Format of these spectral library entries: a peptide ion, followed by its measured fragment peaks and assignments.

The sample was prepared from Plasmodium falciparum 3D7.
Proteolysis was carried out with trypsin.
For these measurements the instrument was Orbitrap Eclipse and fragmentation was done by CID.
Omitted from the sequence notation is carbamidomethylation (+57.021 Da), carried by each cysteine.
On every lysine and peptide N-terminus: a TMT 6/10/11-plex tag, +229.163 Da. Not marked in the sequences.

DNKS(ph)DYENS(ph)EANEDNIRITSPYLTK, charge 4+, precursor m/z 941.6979
345.197=0.021 b1
376.276=0.014 y1
443.263=0.024 b4-H3PO4(2+)
477.323=0.027 y2
500.777=0.134 b5-H3PO4(2+)
509.782=0.011
549.765=0.062 b5(2+)
590.408=0.017 y3
646.830=0.025 b7-H3PO4(2+)
695.320=0.015
695.818=0.024 b7(2+)
703.852=0.022 b8-H3PO4(2+)
738.362=0.027
752.839=0.026 b8(2+)
767.962=0.097 y11(2+)
787.350=0.021 b9-H3PO4(2+)
802.884=0.019
825.475=0.026 y12(2+)
850.524=0.043 y5
851.871=0.027 b10-H3PO4(2+)
881.961=0.014
883.951=0.019
884.202=0.035
884.451=0.029
887.391=0.016 b11-H3PO4(2+)
888.207=0.049
888.456=0.218
888.707=0.258
889.997=0.014 y13(2+)
890.497=0.022 y13(2+) 13C
892.710=0.331
892.960=1.000
893.211=0.931
897.213=0.023
897.462=0.086
897.714=0.069
903.108=0.017
904.430=0.014
908.696=0.018
909.176=0.016
921.710=0.012
921.959=0.015
922.209=0.030
982.536=0.035 y15(2+)
1017.461=0.018
1038.589=0.013
1047.057=0.050 y16(2+)
1066.447=0.026 b14-H3PO4(2+)
1075.547=0.018
1081.568=0.027 y17-H3PO4(2+)
1102.538=0.018
1108.208=0.027
1130.558=0.012 y17(2+)
1137.567=0.012
1140.536=0.015 y24(3+)
1170.232=0.011
1188.079=0.016
1276.136=0.015
1284.643=0.053 y20-H3PO4(2+)
1285.144=0.096 y20-H3PO4(2+) 13C
1325.124=0.013 y20-NH3(2+)
1333.634=0.049 y20(2+)
1334.134=0.096 y20(2+) 13C
1342.654=0.019
Probability: 0.99

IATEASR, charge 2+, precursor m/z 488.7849
158.093=0.062 y1-NH3
175.119=0.137 y1
188.160=0.015
227.114=0.018
230.170=0.263 intact tag
245.125=0.080 y2-NH3
262.151=0.015 y2
268.141=0.012
298.151=0.028
313.690=0.020
315.178=0.043 y3-H2O
315.260=0.140 a1
316.162=0.048 y3-NH3
333.188=0.626 y3
343.255=0.231 b1
386.297=0.013 a2
401.730=0.014
414.292=0.133 b2
432.302=0.013
449.764=0.022
457.767=0.019
462.231=0.032 y4
462.754=0.011
464.250=0.013
464.775=0.072
466.772=0.201
470.775=0.071
471.268=0.018
471.314=0.016
473.780=0.074
479.780=0.589 parent-H2O(2+)
497.329=0.036 b3-H2O
515.340=0.128 b3
545.269=0.015 y5-H2O
563.279=0.116 y5
600.356=0.042
616.305=0.023 y6-H2O
616.387=0.101 a4
626.372=0.088 b4-H2O
634.316=0.568 y6
644.382=1.000 b4
687.424=0.028 a5
697.408=0.028 b5-H2O
715.419=0.491 b5
733.430=0.017
747.400=0.205
772.440=0.012
774.456=0.044 a6
784.440=0.075 b6-H2O
800.426=0.011
801.417=0.032
802.450=0.380 b6
803.438=0.010
804.424=0.024
818.436=0.294
819.436=0.392
821.447=0.237
Probability: 0.99

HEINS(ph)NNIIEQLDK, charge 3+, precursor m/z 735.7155
376.276=0.304 y1
487.790=0.031 y6(2+)
491.303=1.000 y2
496.273=0.028 b2
510.757=0.067 b7-H3PO4(2+)
553.302=0.049
553.796=0.061
559.745=0.199 b7(2+)
567.299=0.203 b8-H3PO4(2+)
567.800=0.214 b8-H3PO4(2+) 13C
593.779=0.040
602.290=0.221
604.387=0.433 y3
607.776=0.050 b8-NH3(2+)
609.357=0.042 b3
611.302=0.069
616.288=0.658 b8(2+)
623.841=0.096 b9-H3PO4(2+)
654.325=0.035
658.832=0.063
659.329=0.073
659.816=0.043
664.318=0.047 b9-NH3(2+)
668.323=0.374
672.830=0.343 b9(2+)
687.316=0.029
688.363=0.092 b10-H3PO4(2+)
688.864=0.100 b10-H3PO4(2+) 13C
691.713=0.032
711.354=0.040
711.606=0.050
714.435=0.134 y4-H2O
715.426=0.149 y4-NH3
722.440=0.052
724.371=0.054
726.852=0.046
727.348=0.129
746.366=0.031
752.392=0.095 b11-H3PO4(2+)
752.894=0.150 b11-H3PO4(2+) 13C
787.885=0.030
792.870=0.038 b11-NH3(2+)
793.369=0.054 b11-NH3(2+) 13C
801.381=0.444 b11(2+)
801.882=0.619 b11(2+) 13C
808.934=0.118 b12-H3PO4(2+)
809.435=0.191 b12-H3PO4(2+) 13C
843.478=0.072 y5-H2O
843.924=0.036
844.430=0.082
848.920=0.033 b12-H2O(2+)
849.415=0.081 b12-NH3(2+)
851.483=0.049
857.922=0.465 b12(2+)
858.424=0.782 b12(2+) 13C
861.488=0.490 y5
866.446=0.035 b13-H3PO4(2+)
866.948=0.044 b13-H3PO4(2+) 13C
915.436=0.110 b13(2+)
915.938=0.225 b13(2+) 13C
957.549=0.041 y6-NH3
974.572=0.338 y6
1231.568=0.078 b8
1344.653=0.053 b9
Probability: 0.99

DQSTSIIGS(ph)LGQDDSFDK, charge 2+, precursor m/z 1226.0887
376.276=0.384 y1
661.336=0.130 b4
725.403=0.823 y4
730.358=0.099 b5-H2O
748.369=0.251 b5
833.457=0.095 a6
840.431=0.557 y5
843.441=0.232 b6-H2O
861.452=0.462 b6
955.460=0.119 y6
974.536=0.770 b7
1031.558=0.199 b8
1100.576=0.252 b9-H3PO4
1140.538=0.331 y8
1141.541=0.343 y8 13C
1153.592=0.095
1155.581=0.102
1159.591=0.744
1161.546=0.267
1162.593=0.226
1168.595=0.116
1186.607=0.156
1188.223=0.165
1193.881=0.138
1194.209=0.378
1197.802=0.117
1198.060=0.147
1202.041=0.227
1202.311=1.000
1202.566=0.998
1208.580=0.476
1213.663=0.161 b10-H3PO4
1214.666=0.181 b10-H3PO4 13C
1253.622=0.201 y9
1254.626=0.232 y9 13C
1322.643=0.152 y10-H3PO4
1323.645=0.197 y10-H3PO4 13C
1362.633=0.123
1379.665=0.590 y11-H3PO4
1380.667=0.936 y11-H3PO4 13C
1477.644=0.098 y11
1478.647=0.129 y11 13C
1492.749=0.259 y12-H3PO4
1493.751=0.523
1496.747=0.106
1513.771=0.234 b13-H3PO4
1514.772=0.369 b13-H3PO4 13C
1591.729=0.143
1606.836=0.130
1611.764=0.202
1612.753=0.234
1628.798=0.324 b14-H3PO4
1629.799=0.619 b14-H3PO4 13C
1693.866=0.164
1726.772=0.158 b14
1727.777=0.338
1794.917=0.092
1881.941=0.102
1960.914=0.164 y16-H2O
1977.926=0.125 b17-H3PO4
1978.926=0.802 y16
1991.987=0.096
1992.980=0.181
1996.940=0.106
Probability: 0.99

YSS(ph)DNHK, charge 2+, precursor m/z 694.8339
230.170=0.111 intact tag
313.244=0.019
365.239=0.033 a1
376.276=0.130 y1
393.234=0.080 b1
454.298=0.022
472.308=0.065
480.266=0.095 b2
513.335=0.033 y2
541.329=0.036
549.288=0.056 b3-H3PO4
566.784=0.031
567.288=0.033
568.789=0.022
577.316=0.022
609.369=0.040 y3-H2O
610.351=0.021 y3-NH3
613.867=0.040
621.837=0.016
623.852=0.110
627.379=0.316 y3
627.834=0.016
628.330=0.039
630.842=0.342
636.843=1.000
654.858=0.145
656.029=0.020
656.365=0.019
661.360=0.017
662.032=0.289
662.364=0.126
662.632=0.014
662.854=0.044
664.315=0.201 b4-H3PO4
664.374=0.014
676.818=0.018
682.327=0.067
682.688=0.016
685.833=0.135 parent-H2O(2+)
686.325=0.172 parent-NH3(2+)
707.365=0.017
742.405=0.055 y4
750.404=0.054
762.292=0.107 b4
778.359=0.023 b5-H3PO4
811.426=0.136 y5-H3PO4
819.423=0.060
876.336=0.021 b5
880.451=0.027
898.459=0.084 y6-H3PO4
909.403=0.014 y5
915.421=0.061 b6-H3PO4
917.402=0.023
933.434=0.043
934.461=0.020
950.456=0.113
1013.397=0.032 b6
1061.537=0.046
1115.554=0.028
1118.559=0.024
1132.579=0.080
1133.571=0.088
1136.574=0.047
1160.554=0.014
Probability: 0.99